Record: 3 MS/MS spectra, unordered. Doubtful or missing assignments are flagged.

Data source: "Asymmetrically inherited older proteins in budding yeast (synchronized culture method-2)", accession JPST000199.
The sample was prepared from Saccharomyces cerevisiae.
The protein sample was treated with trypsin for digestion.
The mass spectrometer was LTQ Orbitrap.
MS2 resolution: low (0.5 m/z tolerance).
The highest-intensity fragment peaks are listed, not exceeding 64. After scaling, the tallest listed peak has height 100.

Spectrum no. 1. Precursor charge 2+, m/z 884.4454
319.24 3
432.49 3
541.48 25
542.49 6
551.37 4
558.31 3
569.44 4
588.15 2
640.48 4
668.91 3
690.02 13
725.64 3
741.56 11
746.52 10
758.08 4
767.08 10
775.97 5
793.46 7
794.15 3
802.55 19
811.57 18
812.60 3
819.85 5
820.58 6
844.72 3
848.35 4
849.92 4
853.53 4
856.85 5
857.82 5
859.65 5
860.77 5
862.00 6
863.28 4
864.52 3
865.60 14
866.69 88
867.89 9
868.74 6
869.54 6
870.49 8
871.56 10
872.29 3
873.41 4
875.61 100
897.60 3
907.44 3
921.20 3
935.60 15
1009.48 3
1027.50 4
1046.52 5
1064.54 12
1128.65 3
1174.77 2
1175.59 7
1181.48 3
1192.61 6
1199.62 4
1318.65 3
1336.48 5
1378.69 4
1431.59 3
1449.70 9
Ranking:
1) EFLWQEGHTAHLTAK	near certain
Cleavages seen: 10 of 14
Residues whose order the peaks leave open: E1-F2, G7-H8, T13-K15
Peaks accounted for:
319.24	y3
551.37	y5-H2O
558.31	b4-H2O
569.44	y5
640.48	y6
690.02	y12²⁺
741.56	y7
746.52	y13²⁺
767.08	b13-H2O²⁺
802.55	b14-H2O²⁺
872.29	b7-H2O
873.41	b7-NH3
875.61	prec-H2O²⁺
935.60	y9
1009.48	b8-H2O
1027.50	b8
1046.52	y10-H2O
1064.54	y10
1128.65	b9
1175.59	y11-NH3
1181.48	b10-H2O
1192.61	y11
1199.62	b10
1318.65	b11-H2O
1336.48	b11
1378.69	y12
1431.59	b12-H2O
1449.70	b12

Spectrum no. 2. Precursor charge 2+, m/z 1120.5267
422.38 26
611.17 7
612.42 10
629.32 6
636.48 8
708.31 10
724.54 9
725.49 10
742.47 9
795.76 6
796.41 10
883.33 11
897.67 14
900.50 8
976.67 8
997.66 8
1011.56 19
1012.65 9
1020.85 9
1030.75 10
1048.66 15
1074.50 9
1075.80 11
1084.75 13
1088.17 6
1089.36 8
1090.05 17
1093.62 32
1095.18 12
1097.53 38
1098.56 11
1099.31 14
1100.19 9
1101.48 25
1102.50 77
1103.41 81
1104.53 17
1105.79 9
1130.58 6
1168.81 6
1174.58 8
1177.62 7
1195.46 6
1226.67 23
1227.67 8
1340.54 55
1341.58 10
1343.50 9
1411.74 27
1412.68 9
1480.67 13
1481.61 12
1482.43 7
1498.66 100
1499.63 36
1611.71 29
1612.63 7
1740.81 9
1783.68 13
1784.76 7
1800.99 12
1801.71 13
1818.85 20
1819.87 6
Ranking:
1) ISNANEISANTNNTC[Carbamidomethyl]TISTSK	near certain
Cleavages seen: 12 of 20
Residues whose order the peaks leave open: I1-S2, N3-N5, T11-N12, T16-I17, S18-K21
Peaks accounted for:
422.38	y4
611.17	b6-H2O
612.42	b6-NH3
629.32	b6
636.48	y6
724.54	b7-H2O
725.49	b7-NH3
742.47	b7
796.41	y7
883.33	b9-NH3
897.67	y8
900.50	b9
997.66	b10-NH3
1011.56	y9
1012.65	y9+i
1020.85	y19²⁺
1097.53	b11-H2O
1226.67	y11
1227.67	y11+i
1340.54	y12
1341.58	y12+i
1343.50	b13
1411.74	y13
1412.68	y13+i
1480.67	y14-H2O
1481.61	y14-H2O+i
1498.66	y14
1499.63	y14+i
1611.71	y15
1612.63	y15+i
1740.81	y16
1800.99	b17-H2O
1818.85	b17
1819.87	b17+i

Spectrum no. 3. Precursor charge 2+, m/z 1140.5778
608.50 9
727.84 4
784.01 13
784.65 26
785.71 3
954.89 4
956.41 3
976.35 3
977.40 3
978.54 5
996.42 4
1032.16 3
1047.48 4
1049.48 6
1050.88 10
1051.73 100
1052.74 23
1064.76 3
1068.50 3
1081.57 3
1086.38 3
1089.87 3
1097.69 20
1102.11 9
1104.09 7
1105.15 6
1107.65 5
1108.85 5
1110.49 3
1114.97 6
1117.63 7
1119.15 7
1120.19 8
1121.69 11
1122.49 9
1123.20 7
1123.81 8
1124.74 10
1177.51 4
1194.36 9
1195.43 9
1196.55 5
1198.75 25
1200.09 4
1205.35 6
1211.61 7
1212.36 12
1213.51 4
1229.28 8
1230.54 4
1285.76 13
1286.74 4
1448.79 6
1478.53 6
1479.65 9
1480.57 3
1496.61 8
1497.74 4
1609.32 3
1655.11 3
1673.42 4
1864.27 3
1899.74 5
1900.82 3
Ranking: no reliable match